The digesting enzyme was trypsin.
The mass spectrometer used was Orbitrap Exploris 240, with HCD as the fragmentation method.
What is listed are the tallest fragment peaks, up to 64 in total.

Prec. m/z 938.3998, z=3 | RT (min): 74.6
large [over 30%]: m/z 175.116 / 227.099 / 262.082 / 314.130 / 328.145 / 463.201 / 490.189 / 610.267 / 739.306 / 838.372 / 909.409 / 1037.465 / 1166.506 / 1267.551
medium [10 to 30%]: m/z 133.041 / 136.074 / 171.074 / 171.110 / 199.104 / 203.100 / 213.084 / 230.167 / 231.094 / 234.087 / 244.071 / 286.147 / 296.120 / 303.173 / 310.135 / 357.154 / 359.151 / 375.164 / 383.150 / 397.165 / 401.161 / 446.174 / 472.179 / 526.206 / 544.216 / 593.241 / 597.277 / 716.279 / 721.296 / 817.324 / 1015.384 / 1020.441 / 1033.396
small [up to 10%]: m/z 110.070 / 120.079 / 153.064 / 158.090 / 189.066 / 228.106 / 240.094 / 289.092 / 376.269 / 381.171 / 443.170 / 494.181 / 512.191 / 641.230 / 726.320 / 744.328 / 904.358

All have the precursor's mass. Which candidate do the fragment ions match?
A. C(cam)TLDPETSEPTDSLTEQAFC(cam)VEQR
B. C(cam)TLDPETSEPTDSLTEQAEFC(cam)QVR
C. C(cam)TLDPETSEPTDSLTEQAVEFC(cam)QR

Choice C, C(cam)TLDPETSEPTDSLTEQAVEFC(cam)QR. The b and y ions that match come to 14 for A, 13 for B and 17 for C.

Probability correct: 99%
Matched peaks: 120.079 = immonium F; 133.041 = a1; 158.090 = y1-NH3; 171.110 = int. AV; 175.116 = y1; 199.104 = int. PT; 203.100 = int. ET-CO; 213.084 = int. DP; 227.099 = int. PE; 231.094 = int. ET; 234.087 = a2; 244.071 = b2-H2O; 262.082 = b2; 286.147 = y2-NH3; 289.092 = int. C(cam)Q; 296.120 = int. SEP-H2O; 303.173 = y2; 310.135 = int. PET-H2O; 314.130 = int. SEP; 328.145 = int. PET; 357.154 = b3-H2O; 359.151 = int. TEQ; 375.164 = b3; 401.161 = int. PTDS; 443.170 = int. DPET; 446.174 = y3-NH3; 463.201 = y3; 472.179 = b4-H2O; 490.189 = b4; 544.216 = int. PETSE; 593.241 = y4-NH3; 610.267 = y4; 716.279 = b6; 721.296 = y5-H2O; 739.306 = y5; 817.324 = b7; 838.372 = y6; 904.358 = b8; 909.409 = y7; 1015.384 = b9-H2O; 1020.441 = y8-NH3; 1033.396 = b9; 1037.465 = y8; 1166.506 = y9; 1267.551 = y10